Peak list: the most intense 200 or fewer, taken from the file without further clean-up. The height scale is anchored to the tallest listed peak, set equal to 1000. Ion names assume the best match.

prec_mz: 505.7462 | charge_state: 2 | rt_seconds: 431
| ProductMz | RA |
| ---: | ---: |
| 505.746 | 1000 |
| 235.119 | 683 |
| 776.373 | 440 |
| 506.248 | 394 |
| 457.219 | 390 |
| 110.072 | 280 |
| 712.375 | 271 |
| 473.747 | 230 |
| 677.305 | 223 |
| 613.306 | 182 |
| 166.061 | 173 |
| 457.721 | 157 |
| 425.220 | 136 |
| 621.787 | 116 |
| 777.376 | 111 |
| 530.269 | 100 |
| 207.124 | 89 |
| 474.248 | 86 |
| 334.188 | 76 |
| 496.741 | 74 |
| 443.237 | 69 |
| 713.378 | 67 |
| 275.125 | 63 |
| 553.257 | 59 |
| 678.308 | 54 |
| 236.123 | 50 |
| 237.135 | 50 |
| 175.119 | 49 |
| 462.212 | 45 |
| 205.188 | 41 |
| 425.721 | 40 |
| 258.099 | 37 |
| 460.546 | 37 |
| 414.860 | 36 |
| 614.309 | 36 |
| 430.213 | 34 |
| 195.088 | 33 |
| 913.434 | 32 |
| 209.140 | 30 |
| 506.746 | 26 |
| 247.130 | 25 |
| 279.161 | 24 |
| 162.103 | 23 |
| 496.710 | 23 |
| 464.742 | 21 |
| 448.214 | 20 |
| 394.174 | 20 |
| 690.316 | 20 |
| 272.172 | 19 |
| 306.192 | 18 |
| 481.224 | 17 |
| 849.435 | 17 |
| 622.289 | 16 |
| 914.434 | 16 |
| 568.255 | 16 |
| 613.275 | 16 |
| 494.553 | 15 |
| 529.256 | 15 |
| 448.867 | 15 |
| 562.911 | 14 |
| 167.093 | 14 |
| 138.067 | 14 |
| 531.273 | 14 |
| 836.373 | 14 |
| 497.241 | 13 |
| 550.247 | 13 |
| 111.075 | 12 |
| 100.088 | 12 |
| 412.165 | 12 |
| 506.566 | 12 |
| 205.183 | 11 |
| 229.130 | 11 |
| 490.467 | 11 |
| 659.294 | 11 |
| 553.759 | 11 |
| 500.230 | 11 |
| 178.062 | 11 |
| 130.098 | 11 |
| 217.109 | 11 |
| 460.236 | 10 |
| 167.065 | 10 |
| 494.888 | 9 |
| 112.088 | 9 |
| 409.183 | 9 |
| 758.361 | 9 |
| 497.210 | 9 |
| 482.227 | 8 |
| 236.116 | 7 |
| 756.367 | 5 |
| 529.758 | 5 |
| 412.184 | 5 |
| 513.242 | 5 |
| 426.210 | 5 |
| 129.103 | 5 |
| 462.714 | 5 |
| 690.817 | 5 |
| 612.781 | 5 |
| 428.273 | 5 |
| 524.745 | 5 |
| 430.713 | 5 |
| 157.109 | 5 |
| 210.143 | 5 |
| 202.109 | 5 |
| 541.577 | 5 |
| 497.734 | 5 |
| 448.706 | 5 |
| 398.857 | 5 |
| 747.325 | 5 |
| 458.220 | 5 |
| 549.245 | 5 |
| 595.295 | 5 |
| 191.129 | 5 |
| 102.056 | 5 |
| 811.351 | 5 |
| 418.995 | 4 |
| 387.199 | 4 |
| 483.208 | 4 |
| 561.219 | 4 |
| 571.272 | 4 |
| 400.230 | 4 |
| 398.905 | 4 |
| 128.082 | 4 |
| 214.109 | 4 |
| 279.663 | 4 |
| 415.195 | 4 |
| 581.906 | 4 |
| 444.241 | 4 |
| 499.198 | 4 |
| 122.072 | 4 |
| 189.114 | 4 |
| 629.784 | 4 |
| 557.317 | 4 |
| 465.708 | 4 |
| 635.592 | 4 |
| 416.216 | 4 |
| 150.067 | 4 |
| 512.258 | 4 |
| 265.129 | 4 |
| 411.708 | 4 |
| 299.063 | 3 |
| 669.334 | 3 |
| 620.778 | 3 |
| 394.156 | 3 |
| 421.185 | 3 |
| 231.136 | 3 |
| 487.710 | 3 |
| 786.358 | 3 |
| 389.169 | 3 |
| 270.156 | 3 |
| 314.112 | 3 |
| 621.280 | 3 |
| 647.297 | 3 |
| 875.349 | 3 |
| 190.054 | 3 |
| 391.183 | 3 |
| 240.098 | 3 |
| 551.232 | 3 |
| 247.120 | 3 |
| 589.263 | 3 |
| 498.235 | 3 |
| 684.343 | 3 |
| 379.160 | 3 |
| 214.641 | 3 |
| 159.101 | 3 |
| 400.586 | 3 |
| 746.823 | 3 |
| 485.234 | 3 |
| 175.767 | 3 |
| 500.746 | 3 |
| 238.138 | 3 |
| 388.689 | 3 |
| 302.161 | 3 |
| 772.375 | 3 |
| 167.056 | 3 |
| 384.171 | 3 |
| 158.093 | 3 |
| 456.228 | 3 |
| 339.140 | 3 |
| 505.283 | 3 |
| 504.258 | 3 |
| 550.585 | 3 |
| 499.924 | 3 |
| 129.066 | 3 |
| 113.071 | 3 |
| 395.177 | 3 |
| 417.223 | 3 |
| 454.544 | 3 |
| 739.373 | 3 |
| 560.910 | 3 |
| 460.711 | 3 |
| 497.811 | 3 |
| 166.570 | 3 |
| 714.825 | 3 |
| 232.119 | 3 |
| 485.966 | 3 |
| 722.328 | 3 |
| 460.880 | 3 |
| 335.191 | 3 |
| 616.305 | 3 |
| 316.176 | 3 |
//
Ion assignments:
110.072,imm. H
111.075,imm. H isotope
112.088,imm. R-NH3
157.109,y1-H2O
158.093,y1-NH3
175.119,y1
207.124,a2
209.140,internal HV-CO
210.143,internal HV-CO isotope
217.109,b2-H2O
235.119,b2
236.123,b2 isotope
237.135,internal HV
238.138,internal HV isotope
306.192,a3
316.176,b3-H2O
334.188,b3
335.191,b3 isotope
384.171,internal HVM[+15.9949]
388.689,y7²⁺
417.223,b4-CH4SO
425.220,y8-CH4SO²⁺
425.721,y8-CH4SO²⁺ isotope
426.210,y4-NH3
443.237,y4
444.241,y4 isotope
448.214,y8-H2O²⁺
448.706,y8-NH3²⁺
457.219,y8²⁺
457.721,y8²⁺ isotope
458.220,y8²⁺ 2nd isotope
473.747,precursor-CH4SO²⁺
474.248,precursor-CH4SO²⁺ isotope
481.224,b4
482.227,b4 isotope
496.741,precursor-H2O²⁺
497.241,precursor-H2O²⁺ isotope
504.258,b5-CH4SO
505.746,precursor²⁺
506.248,precursor²⁺ isotope
506.746,precursor²⁺ 2nd isotope
512.258,y5-H2O
513.242,y5-NH3
530.269,y5
531.273,y5 isotope
550.247,b5-H2O
568.255,b5
613.306,y6-CH4SO
614.309,y6-CH4SO isotope
647.297,b6-H2O
659.294,y6-H2O
677.305,y6
678.308,y6 isotope
712.375,y7-CH4SO
713.378,y7-CH4SO isotope
722.328,b7
758.361,y7-H2O
772.375,b8-CH4SO
776.373,y7
777.376,y7 isotope
836.373,b8
849.435,y8-CH4SO
913.434,y8
914.434,y8 isotope
Match: PHVM[+15.9949]SPGNR (confidence 99%)
Molecular formula: C41H67N15O13S | Calculated monoisotopic mass: 1009.4763 Da | Matched intensity: 79% | Protein match: Atrophin-1 (ATN1, P54259) | Position in protein: 892-900 | Species: Homo sapiens | Neutral mass: 1009.478 Da

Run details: The sample derives from Homo sapiens. Experimental condition: strain: U2OS; material: cells; method: Q Exactive HF; fraction: F2. The proteins had been digested by trypsin. Acquired with HCD fragmentation.